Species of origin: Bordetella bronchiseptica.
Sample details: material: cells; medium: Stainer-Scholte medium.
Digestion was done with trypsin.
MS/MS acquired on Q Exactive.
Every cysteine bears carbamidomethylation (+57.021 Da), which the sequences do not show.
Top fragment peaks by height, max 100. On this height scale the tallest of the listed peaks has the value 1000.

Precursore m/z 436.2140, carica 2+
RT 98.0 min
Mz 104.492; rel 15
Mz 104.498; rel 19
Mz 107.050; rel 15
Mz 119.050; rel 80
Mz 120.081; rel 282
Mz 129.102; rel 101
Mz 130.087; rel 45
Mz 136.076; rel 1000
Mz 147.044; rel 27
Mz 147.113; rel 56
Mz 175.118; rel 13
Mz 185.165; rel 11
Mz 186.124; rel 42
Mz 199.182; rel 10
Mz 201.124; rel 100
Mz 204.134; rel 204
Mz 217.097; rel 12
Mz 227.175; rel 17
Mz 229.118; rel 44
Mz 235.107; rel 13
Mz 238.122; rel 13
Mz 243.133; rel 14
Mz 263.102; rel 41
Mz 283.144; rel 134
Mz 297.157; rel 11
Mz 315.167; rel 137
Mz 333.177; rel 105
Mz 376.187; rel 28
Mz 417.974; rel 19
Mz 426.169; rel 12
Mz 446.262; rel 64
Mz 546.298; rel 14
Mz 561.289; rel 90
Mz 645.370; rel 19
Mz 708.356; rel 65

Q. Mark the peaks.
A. immonium Y 136.076, immonium F 120.081, y2 204.134, y3-H2O 315.167, a2 283.144, y3 333.177, y1-H2O 129.102, DI-CO internal 201.124, y5 561.289, y6 708.356, y4 446.262, y1 147.113, y1-NH3 130.087, DI internal 229.118, y2-H2O 186.124, FD internal 263.102, FDI internal 376.187, IE internal 243.133, FD-CO internal 235.107, b3 426.169

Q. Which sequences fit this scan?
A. YFDIEGK (almost certain)

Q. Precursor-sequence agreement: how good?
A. Computed m/z 436.2134, giving +1.3 ppm error.

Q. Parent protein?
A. 4-hydroxyphenylpyruvate dioxygenase (hppD, A0ABR4RI68), residues 205 to 211.

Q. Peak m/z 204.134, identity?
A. m/z 204.134 represents y2, namely the last 2 residues (GK), charge 1+.